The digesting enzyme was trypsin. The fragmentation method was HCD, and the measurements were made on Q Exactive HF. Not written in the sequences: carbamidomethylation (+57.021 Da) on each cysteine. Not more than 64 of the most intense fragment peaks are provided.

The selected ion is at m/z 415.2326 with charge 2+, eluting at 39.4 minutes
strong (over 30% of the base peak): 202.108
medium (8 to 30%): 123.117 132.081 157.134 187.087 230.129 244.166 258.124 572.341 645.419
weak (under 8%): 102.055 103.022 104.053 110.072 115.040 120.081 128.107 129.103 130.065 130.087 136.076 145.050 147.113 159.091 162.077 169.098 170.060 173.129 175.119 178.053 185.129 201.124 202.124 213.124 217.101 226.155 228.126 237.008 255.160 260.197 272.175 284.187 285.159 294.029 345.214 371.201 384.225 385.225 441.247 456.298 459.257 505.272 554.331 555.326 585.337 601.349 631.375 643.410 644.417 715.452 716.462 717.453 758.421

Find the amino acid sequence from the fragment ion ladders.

At charge 2+, a precursor m/z of 415.2326 gives a neutral mass of 828.451 Da.

Stepping through the y ions from the C-terminus, beginning from water plus a proton (19.018):
y1 147.113: +128.095 = K
y2 244.166: +97.053 = P
y3 345.214: +101.048 = T
y4 459.257: +114.043 = N
y5 572.341: +113.084 = L/I
y6 758.421: +186.080 = W
From: last y ion; to: whole peptide (MH+); difference: 71.04 = A

The spectrum is assigned to AWINTPK, calculated mass 828.449 Da. The mass differences alone cannot distinguish L from I.

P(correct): 99%
Assigned peaks: y5+ = 572.34; y2+ = 244.17; y4++ = 230.13; b2+ = 258.12; y1-H2O+ = 129.10; y4+ = 459.26; y3+ = 345.21; y1+ = 147.11; y5-H2O+ = 554.33; immonium W = 159.09; y6+ = 758.42; y2-H2O+ = 226.16; y1-NH3+ = 130.09; y4-H2O+ = 441.25